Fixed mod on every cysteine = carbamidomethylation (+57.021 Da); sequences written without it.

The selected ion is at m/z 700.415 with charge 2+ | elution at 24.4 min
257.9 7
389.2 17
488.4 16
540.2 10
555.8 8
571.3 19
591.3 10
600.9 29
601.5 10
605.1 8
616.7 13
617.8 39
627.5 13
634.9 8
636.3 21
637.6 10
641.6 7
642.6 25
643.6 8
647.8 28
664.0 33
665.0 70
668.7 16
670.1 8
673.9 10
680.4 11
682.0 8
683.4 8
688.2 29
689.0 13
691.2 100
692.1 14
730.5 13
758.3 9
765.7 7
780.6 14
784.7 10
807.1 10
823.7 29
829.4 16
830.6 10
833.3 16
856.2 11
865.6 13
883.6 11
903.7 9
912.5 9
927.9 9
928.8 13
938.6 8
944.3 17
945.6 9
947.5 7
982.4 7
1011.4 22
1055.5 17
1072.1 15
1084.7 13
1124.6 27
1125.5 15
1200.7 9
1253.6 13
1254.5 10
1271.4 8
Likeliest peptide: KAKQDVIEVIEK - 99%
Formula: C62H110N16O20; Calculated mass: 1398.8082 Da; Bonds covered: 9 of 11; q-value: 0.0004; Protein: DNA-directed RNA polymerase II subunit RPB1 (POLR2A, P24928); Residues: 708-719; Measured neutral mass: 1398.815 Da; Residues whose order the peaks leave open: K3-Q4, I7-E8
What each peak is:
257.9 7 unknown
389.2 17 y3
488.4 16 y4
540.2 10 unknown
555.8 8 unknown
571.3 19 b5
591.3 10 unknown
600.9 29 y10++
601.5 10 unknown
605.1 8 unknown
616.7 13 unknown
617.8 39 unknown
627.5 13 b11++ or y11-H2O++
634.9 8 unknown
636.3 21 y11++
637.6 10 unknown
641.6 7 unknown
642.6 25 unknown
643.6 8 unknown
647.8 28 unknown
664.0 33 unknown
665.0 70 unknown
668.7 16 unknown
670.1 8 unknown
673.9 10 unknown
680.4 11 unknown
682.0 8 unknown
683.4 8 unknown
688.2 29 unknown
689.0 13 unknown
691.2 100 precursor-H2O++
692.1 14 unknown
730.5 13 y6
758.3 9 unknown
765.7 7 unknown
780.6 14 unknown
784.7 10 unknown
807.1 10 unknown
823.7 29 unknown
829.4 16 y7
830.6 10 y7 M+1
833.3 16 unknown
856.2 11 unknown
865.6 13 unknown
883.6 11 unknown
903.7 9 unknown
912.5 9 b8
927.9 9 unknown
928.8 13 unknown
938.6 8 unknown
944.3 17 y8
945.6 9 unknown
947.5 7 unknown
982.4 7 unknown
1011.4 22 b9
1055.5 17 y9-NH3
1072.1 15 unknown
1084.7 13 unknown
1124.6 27 b10
1125.5 15 b10 M+1
1200.7 9 y10
1253.6 13 b11
1254.5 10 b11 M+1
1271.4 8 unknown

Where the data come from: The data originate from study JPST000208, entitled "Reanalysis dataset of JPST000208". The sample originates from Homo sapiens. Sample details: material: cultured cells; health: colorectal cancer; mixed cell lines: SW480 (non-metastatic) and SW620 (metastatic). Enzyme used for proteolysis: trypsin. Instrument: LTQ Orbitrap Velos. Fragment masses are of low resolution, good to about 0.5 m/z.